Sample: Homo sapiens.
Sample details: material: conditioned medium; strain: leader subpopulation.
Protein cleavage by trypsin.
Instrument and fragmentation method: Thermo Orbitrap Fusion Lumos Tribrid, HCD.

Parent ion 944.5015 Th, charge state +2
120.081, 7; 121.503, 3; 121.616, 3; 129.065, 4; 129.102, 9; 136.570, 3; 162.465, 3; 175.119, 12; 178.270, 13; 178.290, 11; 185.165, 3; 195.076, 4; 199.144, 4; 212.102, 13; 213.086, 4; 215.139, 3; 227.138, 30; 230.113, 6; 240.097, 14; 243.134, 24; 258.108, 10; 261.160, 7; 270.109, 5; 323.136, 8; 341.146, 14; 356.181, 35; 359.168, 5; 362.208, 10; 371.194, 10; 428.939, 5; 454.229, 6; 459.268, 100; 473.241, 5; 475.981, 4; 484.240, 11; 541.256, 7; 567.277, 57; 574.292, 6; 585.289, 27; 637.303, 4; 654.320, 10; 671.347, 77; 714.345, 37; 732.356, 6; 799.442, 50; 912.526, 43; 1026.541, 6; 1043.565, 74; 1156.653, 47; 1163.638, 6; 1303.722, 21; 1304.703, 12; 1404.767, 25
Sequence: IENEVFLSLPC(cam)ILNAR
Conf.: 0.75
Alternatives: something else, 0.25
Peak annotations: 120.081 [immonium F], 175.119 [y1], 215.139 [a2], 243.134 [b2], 567.277 [b5-H2O], 585.289 [b5], 714.345 [b6-H2O], 732.356 [b6], 1026.541 [y9-NH3], 1043.565 [y9], 1156.653 [y10], 1303.722 [y11]